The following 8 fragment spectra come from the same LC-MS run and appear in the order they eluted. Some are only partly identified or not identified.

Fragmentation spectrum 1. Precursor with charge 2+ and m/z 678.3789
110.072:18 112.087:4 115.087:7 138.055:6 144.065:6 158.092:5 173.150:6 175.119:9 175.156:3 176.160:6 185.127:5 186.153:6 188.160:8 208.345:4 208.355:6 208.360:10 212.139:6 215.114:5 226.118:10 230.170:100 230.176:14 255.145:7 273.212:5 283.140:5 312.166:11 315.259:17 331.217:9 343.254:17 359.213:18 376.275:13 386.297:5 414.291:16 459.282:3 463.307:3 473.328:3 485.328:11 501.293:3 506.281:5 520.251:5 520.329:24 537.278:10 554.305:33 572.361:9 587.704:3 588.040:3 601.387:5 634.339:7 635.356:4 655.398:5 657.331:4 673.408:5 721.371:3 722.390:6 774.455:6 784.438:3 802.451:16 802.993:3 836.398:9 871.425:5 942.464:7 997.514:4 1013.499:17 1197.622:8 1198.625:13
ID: (+229.16)-LAASTEPQGPR, probability 99%
Modifications: a TMT 6/10/11-plex tag on the N-terminus | Share of listed intensity explained: 53% | Species: Homo sapiens | Precursor neutral mass: 1354.743 Da | Order not fixed by the main ion series: P7-P10
Marked peaks: R-NH3 immonium = 112.087 | y1-NH3 = 158.092 | y1 = 175.119 | cleaved tag = 230.170 | y2-NH3 = 255.145 | internal-PQG = 283.140 | y3-NH3 = 312.166 | a1 = 315.259 | b1 = 343.254 | a2 = 386.297 | b2 = 414.291 | b3 = 485.328 | y5-NH3 = 537.278 | y5 = 554.305 | b4 = 572.361 | b5-H2O = 655.398 | b5 = 673.408 | a6 = 774.455 | b6-H2O = 784.438 | b6 = 802.451 | y8 = 871.425 | y9 = 942.464 | y10 = 1013.499

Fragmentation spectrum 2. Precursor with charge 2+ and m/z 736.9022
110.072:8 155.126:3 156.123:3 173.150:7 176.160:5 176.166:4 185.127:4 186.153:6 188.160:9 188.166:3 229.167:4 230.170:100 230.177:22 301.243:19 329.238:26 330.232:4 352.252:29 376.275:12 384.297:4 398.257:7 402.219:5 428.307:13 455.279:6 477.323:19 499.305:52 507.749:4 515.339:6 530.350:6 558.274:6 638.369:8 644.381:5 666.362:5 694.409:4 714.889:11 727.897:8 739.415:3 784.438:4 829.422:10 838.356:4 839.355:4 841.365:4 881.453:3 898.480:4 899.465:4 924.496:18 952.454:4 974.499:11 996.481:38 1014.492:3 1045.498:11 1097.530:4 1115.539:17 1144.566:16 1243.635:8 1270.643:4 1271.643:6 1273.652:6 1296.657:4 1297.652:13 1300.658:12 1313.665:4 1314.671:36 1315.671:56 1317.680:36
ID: (+229.16)-VVSETNDTK(+229.16) and a sodium ion in place of a proton (+21.982 Da), position not fixed by the fragments, probability 90%
Species: Homo sapiens | Precursor neutral mass: 1471.790 Da
Marked peaks: cleaved tag = 230.170 | a1 = 301.243 | b1 = 329.238 | y1 = 376.275 | b2 = 428.307 | y2 = 477.323 | b3 = 515.339 | b4 = 644.381 | precursor-H2O++ = 727.897 | y5 = 829.422 | b7 = 996.481 | y7 = 1045.498 | b8 = 1097.530 | y8 = 1144.566

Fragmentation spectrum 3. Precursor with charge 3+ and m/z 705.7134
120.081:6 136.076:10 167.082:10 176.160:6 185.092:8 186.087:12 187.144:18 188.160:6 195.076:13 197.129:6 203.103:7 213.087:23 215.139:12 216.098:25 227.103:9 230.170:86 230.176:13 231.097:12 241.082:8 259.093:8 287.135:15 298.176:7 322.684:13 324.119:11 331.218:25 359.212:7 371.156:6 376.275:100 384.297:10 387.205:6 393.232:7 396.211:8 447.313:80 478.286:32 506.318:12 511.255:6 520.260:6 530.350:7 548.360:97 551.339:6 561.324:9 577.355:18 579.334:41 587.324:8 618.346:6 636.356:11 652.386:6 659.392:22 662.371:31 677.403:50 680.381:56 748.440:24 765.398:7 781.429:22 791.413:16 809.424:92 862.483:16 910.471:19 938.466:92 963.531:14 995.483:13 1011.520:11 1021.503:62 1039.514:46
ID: (+229.16)-TFTTQ(+0.98)ETITNAETAK(+229.16), probability 99%
Modifications: a TMT 6/10/11-plex tag on the N-terminus, deamidation on Q5 and a TMT 6/10/11-plex tag on K15 | Share of listed intensity explained: 84% | Species: Homo sapiens | Precursor neutral mass: 2114.118 Da | Order not fixed by the main ion series: none
Marked peaks: F immonium = 120.081 | internal-TT-H2O = 185.092 | internal-NA = 186.087 | internal-TI-CO = 187.144 | internal-TI-H2O = 197.129 | internal-TT = 203.103 | internal-TQ(+0.98)-H2O = 213.087 | internal-TI = 215.139 | internal-TN = 216.098 | cleaved tag = 230.170 | internal-TQ(+0.98) = 231.097 | internal-Q(+0.98)E-H2O = 241.082 | internal-Q(+0.98)E = 259.093 | internal-TNA = 287.135 | b1 = 331.218 | y1 = 376.275 | y2 = 447.313 | b2 = 478.286 | y3-H2O = 530.350 | y3 = 548.360 | a3 = 551.339 | b3-H2O = 561.324 | b3 = 579.334 | a4 = 652.386 | y4-H2O = 659.392 | b4-H2O = 662.371 | y4 = 677.403 | b4 = 680.381 | y5 = 748.440 | a5 = 781.429 | b5-H2O = 791.413 | b5 = 809.424 | y6 = 862.483 | a6 = 910.471 | b6 = 938.466 | y7 = 963.531 | a7 = 1011.520 | b7-H2O = 1021.503 | b7 = 1039.514

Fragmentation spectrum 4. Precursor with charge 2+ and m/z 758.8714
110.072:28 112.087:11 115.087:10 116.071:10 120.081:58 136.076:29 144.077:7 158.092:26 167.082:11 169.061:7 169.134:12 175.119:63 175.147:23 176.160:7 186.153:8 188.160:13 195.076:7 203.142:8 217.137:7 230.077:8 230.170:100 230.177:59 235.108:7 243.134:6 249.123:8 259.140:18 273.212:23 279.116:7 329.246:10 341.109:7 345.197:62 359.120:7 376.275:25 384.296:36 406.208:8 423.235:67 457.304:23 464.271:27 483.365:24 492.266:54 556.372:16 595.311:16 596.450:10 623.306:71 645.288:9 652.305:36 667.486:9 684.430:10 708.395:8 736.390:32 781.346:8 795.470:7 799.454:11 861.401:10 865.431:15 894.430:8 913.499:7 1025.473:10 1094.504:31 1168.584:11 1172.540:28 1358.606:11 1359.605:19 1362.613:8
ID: (+229.16)-DFMIQ(+0.98)GGDFTR, probability 99%
Modifications: a TMT 6/10/11-plex tag on the N-terminus and deamidation on Q5 | Share of listed intensity explained: 60% | Species: Homo sapiens | Precursor neutral mass: 1515.728 Da | Order not fixed by the main ion series: G6-D8, F9-T10
Marked peaks: R-NH3 immonium = 112.087 | F immonium = 120.081 | y1-NH3 = 158.092 | y1 = 175.119 | internal-GGD = 230.077 | cleaved tag = 230.170 | internal-IQ(+0.98) = 243.134 | internal-FT = 249.123 | y2-NH3 = 259.140 | internal-FM = 279.116 | b1 = 345.197 | internal-Q(+0.98)GGD = 359.120 | y3-NH3 = 406.208 | y3 = 423.235 | a2 = 464.271 | b2 = 492.266 | a3 = 595.311 | b3 = 623.306 | y6 = 652.305 | a4 = 708.395 | b4 = 736.390 | y7 = 781.346 | b5 = 865.431 | y8 = 894.430 | y9 = 1025.473 | b8 = 1094.504 | y10 = 1172.540

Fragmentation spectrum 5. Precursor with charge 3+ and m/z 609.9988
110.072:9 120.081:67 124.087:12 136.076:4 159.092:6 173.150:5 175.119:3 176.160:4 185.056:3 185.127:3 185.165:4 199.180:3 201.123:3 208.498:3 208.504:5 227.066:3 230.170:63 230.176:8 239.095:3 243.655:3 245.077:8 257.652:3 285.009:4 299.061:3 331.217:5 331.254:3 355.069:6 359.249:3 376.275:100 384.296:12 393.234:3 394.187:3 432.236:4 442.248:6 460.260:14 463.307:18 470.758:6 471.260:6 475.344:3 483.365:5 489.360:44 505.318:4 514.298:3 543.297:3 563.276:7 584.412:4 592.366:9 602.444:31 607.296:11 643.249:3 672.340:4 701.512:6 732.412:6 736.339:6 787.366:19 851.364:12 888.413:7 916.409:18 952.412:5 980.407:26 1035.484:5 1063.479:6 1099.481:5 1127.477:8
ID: (+229.16)-TEM(+15.99)EN(+0.98)EFVLIK(+229.16), probability 99%
Modifications: a TMT 6/10/11-plex tag on the N-terminus, oxidation on M3, deamidation on N5 and a TMT 6/10/11-plex tag on K11 | Share of listed intensity explained: 69% | Species: Homo sapiens | Precursor neutral mass: 1826.975 Da | Order not fixed by the main ion series: none
Marked peaks: F immonium = 120.081 | internal-EN(+0.98)-H2O = 227.066 | cleaved tag = 230.170 | internal-EN(+0.98) = 245.077 | b1 = 331.217 | y1-NH3 = 359.249 | y1 = 376.275 | b2-H2O = 442.248 | b2 = 460.260 | y2 = 489.360 | b3-CH4SO = 543.297 | y3 = 602.444 | b3 = 607.296 | b4-CH4SO = 672.340 | y4 = 701.512 | b4 = 736.339 | b5-CH4SO = 787.366 | b5 = 851.364 | b6-CH4SO = 916.409 | a6 = 952.412 | b6 = 980.407 | b7-CH4SO = 1063.479 | a7 = 1099.481 | b7 = 1127.477

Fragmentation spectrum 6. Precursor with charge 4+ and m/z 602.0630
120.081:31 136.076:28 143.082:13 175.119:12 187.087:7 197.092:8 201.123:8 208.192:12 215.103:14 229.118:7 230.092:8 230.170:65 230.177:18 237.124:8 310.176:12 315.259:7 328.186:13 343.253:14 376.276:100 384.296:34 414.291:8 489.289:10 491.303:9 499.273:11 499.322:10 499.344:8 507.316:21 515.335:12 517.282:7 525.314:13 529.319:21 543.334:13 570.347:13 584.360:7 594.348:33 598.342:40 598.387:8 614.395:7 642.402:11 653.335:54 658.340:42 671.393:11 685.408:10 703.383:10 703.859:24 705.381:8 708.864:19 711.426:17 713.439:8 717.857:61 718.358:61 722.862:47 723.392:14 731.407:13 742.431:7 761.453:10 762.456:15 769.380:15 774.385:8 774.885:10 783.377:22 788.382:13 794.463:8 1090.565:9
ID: (+229.16)-LAEQAERYDEM(+15.99)VESMK(+229.16) selected as M+2, probability 90%
Modifications: a TMT 6/10/11-plex tag on the N-terminus, oxidation on M11 and a TMT 6/10/11-plex tag on K16 | Share of listed intensity explained: 43% | Species: Homo sapiens | Precursor neutral mass: 2404.223 Da (M+2 peak) | Order not fixed by the main ion series: E6-D9, M11-V12
Marked peaks: Y immonium = 136.076 | cleaved tag = 230.170 | a1 = 315.259 | b1 = 343.253 | y1 = 376.276 | b2 = 414.291 | y2 = 507.316 | a3 = 515.335 | b3 = 543.334 | y3 = 594.348 | b9++ = 653.335 | b4 = 671.393 | y4-H2O = 705.381 | b10++ = 717.857 | b10++ M+1 = 718.358 | y4 = 723.392 | b5 = 742.431

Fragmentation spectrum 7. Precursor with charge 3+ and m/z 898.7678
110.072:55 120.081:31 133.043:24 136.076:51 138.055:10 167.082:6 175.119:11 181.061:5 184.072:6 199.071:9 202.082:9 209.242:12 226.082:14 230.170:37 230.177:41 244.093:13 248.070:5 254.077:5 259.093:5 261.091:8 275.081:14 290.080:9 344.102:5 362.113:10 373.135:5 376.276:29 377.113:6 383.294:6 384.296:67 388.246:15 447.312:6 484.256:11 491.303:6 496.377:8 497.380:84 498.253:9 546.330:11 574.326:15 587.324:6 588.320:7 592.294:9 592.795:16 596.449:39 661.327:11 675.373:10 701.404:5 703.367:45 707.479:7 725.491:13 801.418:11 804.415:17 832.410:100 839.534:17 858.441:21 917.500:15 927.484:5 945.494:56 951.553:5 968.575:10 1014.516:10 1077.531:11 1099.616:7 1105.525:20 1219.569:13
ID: not identified
Precursor neutral mass: 2693.282 Da

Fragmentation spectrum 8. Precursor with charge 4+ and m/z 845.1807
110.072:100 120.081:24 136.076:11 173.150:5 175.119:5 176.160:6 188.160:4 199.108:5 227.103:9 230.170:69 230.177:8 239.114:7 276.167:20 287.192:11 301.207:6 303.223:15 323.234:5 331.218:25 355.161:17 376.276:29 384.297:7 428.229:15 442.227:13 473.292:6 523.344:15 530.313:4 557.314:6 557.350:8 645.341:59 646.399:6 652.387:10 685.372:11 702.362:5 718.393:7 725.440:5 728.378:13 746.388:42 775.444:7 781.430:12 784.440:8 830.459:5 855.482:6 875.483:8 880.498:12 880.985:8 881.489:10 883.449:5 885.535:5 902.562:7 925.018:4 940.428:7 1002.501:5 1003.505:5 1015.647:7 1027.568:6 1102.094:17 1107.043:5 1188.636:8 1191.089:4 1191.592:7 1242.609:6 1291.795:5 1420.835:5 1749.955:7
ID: (+229.16)-ATAGDTHLGGEDFDNRLVNHFVEEFK(+229.16) selected as M+1, probability 99%
Modifications: a TMT 6/10/11-plex tag on the N-terminus and a TMT 6/10/11-plex tag on K26 | Share of listed intensity explained: 59% | Species: Homo sapiens | Precursor neutral mass: 3376.694 Da (M+1 peak) | Order not fixed by the main ion series: T2-A3, G9-D14, N15-N19
Marked peaks: H immonium = 110.072 | F immonium = 120.081 | cleaved tag = 230.170 | internal-TH = 239.114 | b1 = 301.207 | y1 = 376.276 | b7++ = 442.227 | b3 = 473.292 | y2 = 523.344 | b4 = 530.313 | b5 = 645.341 | y3 = 652.387 | a6 = 718.393 | b6-H2O = 728.378 | b6 = 746.388 | y4 = 781.430 | y5 = 880.498 | y12++ = 880.985 | y12++ M+1 = 881.489 | b7 = 883.449 | y6 = 1027.568 | b19++ = 1107.043 | y18++ = 1191.089 | y18++ M+1 = 1191.592

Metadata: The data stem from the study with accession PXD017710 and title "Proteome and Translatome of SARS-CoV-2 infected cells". The sample originates from Homo sapiens. Conditions of this sample: run type: fraction series; material: cells; fraction: 3. The peptides result from digestion with trypsin. Tandem mass spectra were obtained on Q Exactive HF by means of HCD fragmentation.